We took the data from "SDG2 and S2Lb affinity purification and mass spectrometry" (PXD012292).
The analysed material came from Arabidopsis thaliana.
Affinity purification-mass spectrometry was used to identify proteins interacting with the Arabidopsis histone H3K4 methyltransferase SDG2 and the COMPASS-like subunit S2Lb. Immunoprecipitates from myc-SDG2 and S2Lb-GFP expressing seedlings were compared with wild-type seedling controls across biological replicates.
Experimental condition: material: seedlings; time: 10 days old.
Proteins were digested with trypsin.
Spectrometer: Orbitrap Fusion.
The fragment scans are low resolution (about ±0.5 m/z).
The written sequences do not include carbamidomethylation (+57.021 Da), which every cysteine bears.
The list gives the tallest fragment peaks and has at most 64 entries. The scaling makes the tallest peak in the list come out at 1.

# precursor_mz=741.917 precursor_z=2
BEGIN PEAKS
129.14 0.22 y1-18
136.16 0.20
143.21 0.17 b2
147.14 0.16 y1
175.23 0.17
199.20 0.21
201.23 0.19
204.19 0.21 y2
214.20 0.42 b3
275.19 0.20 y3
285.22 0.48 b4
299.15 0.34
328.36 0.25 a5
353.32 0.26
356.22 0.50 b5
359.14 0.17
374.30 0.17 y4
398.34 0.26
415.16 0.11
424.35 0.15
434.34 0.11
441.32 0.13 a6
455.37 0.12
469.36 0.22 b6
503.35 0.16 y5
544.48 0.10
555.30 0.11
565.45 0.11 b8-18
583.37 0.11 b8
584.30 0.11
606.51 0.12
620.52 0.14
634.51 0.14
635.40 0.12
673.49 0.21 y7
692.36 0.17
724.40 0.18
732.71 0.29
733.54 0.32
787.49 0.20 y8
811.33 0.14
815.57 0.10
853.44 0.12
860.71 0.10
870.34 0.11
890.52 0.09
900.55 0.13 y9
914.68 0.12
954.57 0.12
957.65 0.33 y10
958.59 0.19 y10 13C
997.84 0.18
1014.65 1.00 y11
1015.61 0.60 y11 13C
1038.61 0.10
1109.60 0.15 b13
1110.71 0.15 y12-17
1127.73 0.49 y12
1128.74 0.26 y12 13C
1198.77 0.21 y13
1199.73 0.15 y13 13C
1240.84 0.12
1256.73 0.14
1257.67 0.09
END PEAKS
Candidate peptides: {"AAAAALGGLNGLEVAGK": "99%"}
Monoisotopic mass: 1481.8202 Da | Intensity explained: 58% | Neutral mass: 1481.819 Da | Residues the ladder does not order: G11-L12